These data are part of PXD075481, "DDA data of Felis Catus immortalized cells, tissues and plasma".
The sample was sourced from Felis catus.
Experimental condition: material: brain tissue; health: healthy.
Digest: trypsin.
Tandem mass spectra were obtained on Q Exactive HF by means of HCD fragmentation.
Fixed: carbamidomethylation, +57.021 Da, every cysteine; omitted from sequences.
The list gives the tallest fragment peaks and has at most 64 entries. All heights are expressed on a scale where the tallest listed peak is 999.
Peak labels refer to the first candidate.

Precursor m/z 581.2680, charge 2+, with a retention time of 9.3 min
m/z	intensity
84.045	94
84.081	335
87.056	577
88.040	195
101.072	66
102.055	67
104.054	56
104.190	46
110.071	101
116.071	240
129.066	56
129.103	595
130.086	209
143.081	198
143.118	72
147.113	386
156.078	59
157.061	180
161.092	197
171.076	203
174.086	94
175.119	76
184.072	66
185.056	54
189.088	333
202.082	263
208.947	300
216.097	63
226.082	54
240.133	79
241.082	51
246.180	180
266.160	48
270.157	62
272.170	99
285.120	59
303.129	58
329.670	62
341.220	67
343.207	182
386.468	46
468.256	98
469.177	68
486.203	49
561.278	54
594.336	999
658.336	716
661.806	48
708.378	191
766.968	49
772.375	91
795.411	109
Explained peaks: [(175.119, "y1+ +R"), (272.170, "y2+ +P"), (343.207, "y3+ +A"), (561.278, "y5+ +AM[Oxidation]"), (658.336, "y6+ +P"), (329.670, "y6++"), (772.375, "y7+ +N"), (189.088, "b2+ +ST"), (303.129, "b3+ +N"), (594.336, "y6-CH4SO+"), (708.378, "y7-CH4SO+"), (795.411, "y8-CH4SO+"), (171.076, "b2-H2O+"), (285.120, "b3-H2O+"), (486.203, "b5-H2O+"), (161.092, "a2+"), (87.056, "immonium N"), (104.054, "immonium M")]
Rank 1: STNSNPAM[Oxidation]APR, probability 99%
Molecular formula: C45H76N16O18S
Backbone bonds with an ion: 8 of 10
Measured neutral mass: 1160.521 Da
Stretches of unproven order: S1-T2, A7-M8